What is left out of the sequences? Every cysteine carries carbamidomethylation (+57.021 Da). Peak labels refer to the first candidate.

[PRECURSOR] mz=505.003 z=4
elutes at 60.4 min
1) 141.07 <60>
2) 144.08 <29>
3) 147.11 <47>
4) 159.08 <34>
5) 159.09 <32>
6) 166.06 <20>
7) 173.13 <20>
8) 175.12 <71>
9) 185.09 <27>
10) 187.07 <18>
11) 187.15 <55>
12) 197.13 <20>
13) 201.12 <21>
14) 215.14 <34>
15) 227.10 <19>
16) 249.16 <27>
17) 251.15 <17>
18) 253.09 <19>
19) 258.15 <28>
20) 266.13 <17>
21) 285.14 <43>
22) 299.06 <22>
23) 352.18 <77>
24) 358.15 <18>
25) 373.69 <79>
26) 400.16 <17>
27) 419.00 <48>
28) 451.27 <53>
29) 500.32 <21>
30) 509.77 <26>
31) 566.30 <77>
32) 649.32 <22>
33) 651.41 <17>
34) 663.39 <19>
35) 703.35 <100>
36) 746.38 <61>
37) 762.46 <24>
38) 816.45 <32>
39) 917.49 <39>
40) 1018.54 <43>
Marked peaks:
y5	703.35
y4	566.30
y5²⁺	352.18
y1	175.12
int TI-CO	187.15
y3	451.27
int FH	285.14
y8	1018.54
y7	917.49
a2	159.08
int TI	215.14
y6	816.45
y8²⁺	509.77
y16³⁺	649.32
int TI-H2O	197.13
int HD	253.09
b2	187.07
int DFH	400.16
int LH	251.15
int HQ	266.13
First choice: ADFHQEGTITTLHDIYR, firm
Mods: none
Intensity explained: 56%
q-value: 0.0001
Order not fixed by the main ion series: F3-I9, I15-Y16

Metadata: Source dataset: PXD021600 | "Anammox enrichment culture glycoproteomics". The study covers Candidatus Kuenenia stuttgartensis and Candidatus Brocadia sapporoensis. The study characterises the surface-layer protein glycosylation of anammox bacteria, mainly Ca. Kuenenia stuttgartiensis, using a new untargeted glycoproteomics approach that bins glycan masses from high-resolution shotgun proteomics data. Enrichment culture biomass and a gel-isolated putative surface-layer protein of Ca. Brocadia sapporoensis were analysed. Bead-beating lysis, TCA precipitation, reduction/alkylation, trypsin digestion, HLB desalting, optional ZIC glycopeptide enrichment or in-gel digestion; nanoLC C18 on Q Exactive Plus, DDA top10 (MS2 17K or 140K resolution). Sample details: material: enrichment culture biomass. Proteins were proteolysed with trypsin. The fragments were produced by HCD.